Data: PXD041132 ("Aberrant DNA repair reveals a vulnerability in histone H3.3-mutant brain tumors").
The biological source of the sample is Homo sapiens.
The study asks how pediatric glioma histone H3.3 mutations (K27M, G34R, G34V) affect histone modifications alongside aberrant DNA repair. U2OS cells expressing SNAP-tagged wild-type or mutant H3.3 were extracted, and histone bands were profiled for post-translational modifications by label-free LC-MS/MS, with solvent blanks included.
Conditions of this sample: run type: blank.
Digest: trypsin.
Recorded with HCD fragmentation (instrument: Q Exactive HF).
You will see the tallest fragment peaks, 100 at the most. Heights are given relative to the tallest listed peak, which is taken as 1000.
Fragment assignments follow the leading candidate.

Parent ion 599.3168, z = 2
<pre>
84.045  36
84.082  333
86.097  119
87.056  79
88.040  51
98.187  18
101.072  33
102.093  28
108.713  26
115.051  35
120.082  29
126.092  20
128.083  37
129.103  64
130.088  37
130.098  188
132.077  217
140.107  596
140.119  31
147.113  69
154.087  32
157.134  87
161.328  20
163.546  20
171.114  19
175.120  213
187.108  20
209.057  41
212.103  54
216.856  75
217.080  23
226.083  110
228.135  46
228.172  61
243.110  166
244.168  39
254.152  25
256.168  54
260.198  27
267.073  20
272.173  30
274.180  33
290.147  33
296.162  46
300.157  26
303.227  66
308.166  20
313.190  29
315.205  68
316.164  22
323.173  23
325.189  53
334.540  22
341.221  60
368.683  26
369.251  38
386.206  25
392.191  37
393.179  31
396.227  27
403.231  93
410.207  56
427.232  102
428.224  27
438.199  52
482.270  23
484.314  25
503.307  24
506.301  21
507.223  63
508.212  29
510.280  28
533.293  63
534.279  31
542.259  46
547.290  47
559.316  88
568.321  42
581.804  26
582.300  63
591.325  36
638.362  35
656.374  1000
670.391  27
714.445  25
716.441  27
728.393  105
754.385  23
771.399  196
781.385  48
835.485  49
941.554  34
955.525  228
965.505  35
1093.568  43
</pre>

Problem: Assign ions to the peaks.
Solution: 175.120 [y1 +R], 290.147 [y2 +D], 403.231 [y3 +L], 559.316 [y5 +GV], 656.374 [y6 +P], 771.399 [y7 +D], 386.206 [y7^2], 955.525 [y8 +K[+56.0262]], 243.110 [b2 +NQ], 427.232 [b3 +K[+56.0262]], 542.259 [b4 +D], 638.362 [y6-H2O], 533.293 [y9-H2O^2], 226.083 [b2-NH3], 410.207 [b3-NH3], 87.056 [a1], 254.152 [PGV internal], 84.045 [imm Q-NH3], 86.097 [imm L/I], 88.040 [imm D], 101.072 [imm Q]

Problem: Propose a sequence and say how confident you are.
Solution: {"NQK[+56.0262]DPGVLDR": "90%"}

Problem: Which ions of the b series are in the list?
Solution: b2, b3 and b4.